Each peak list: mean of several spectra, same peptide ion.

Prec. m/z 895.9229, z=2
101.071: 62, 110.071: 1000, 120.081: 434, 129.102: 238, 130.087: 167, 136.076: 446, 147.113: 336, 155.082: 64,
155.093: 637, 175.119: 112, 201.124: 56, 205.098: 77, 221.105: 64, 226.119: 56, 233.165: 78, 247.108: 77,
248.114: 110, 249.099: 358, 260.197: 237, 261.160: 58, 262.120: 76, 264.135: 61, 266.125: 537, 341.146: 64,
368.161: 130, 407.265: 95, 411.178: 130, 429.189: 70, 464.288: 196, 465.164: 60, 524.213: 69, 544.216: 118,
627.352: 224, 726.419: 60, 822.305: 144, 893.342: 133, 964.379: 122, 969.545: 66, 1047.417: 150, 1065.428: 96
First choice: HQYDYDAATVYGFLK
Chance of being right: 0.99
PTMs: none | Formula: C84H115N19O25 | Monoisotopic mass: 1789.8312 Da | Share of listed intensity explained: 83% | Bond coverage: 12 of 14 | Source protein: Xylose isomerase (xylA, P00944) | Position in protein: 241-255 | Protein's organism: Escherichia coli | Order not shown by the fragments: H1-Q2, Y5-D6
Matched peaks: {"110.071": "imm H", "266.125": "b2", "136.076": "imm Y", "120.081": "imm F", "249.099": "b2-NH3", "147.113": "y1", "129.102": "y1-H2O", "260.197": "y2", "627.352": "y5", "464.288": "y4", "130.087": "y1-NH3", "1047.417": "b9-H2O", "822.305": "b6", "893.342": "b7", "368.161": "internal YGF", "411.178": "b3-H2O", "964.379": "b8", "544.216": "b4", "248.114": "b2-H2O", "1065.428": "b9", "407.265": "y3", "233.165": "internal FL-CO", "205.098": "internal GF", "429.189": "b3", "524.213": "b9-H2O++", "969.545": "y9", "101.071": "imm Q", "726.419": "y6", "465.164": "internal DYDA", "261.160": "internal FL", "201.124": "internal TV"}

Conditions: Source organism: Escherichia coli. Fragmented using HCD.